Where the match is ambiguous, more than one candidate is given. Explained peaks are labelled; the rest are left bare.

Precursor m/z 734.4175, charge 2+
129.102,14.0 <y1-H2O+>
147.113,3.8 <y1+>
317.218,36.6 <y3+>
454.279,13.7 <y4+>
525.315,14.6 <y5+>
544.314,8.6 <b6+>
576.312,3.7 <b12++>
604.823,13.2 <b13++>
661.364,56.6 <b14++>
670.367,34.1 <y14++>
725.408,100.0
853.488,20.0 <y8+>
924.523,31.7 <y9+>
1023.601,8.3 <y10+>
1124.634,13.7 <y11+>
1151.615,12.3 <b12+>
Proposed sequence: KGSATVAKAEAHGLK
Est. probability: 99%
Mods: none
Theoretical neutral mass: 1466.8205 Da
Precursor error: -0.1 ppm
Share of listed intensity explained: 74%
Bonds covered: 10 of 14
Taxon: Pseudomonas putida
Observed mass: 1466.820 Da
Order not shown by the fragments: G2-A4, K8-E10

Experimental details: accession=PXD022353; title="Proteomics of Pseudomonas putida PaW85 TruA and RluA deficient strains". The material is from Pseudomonas putida KT2440. The proteins were cleaved with trypsin. The instrument in this experiment was LTQ Orbitrap XL.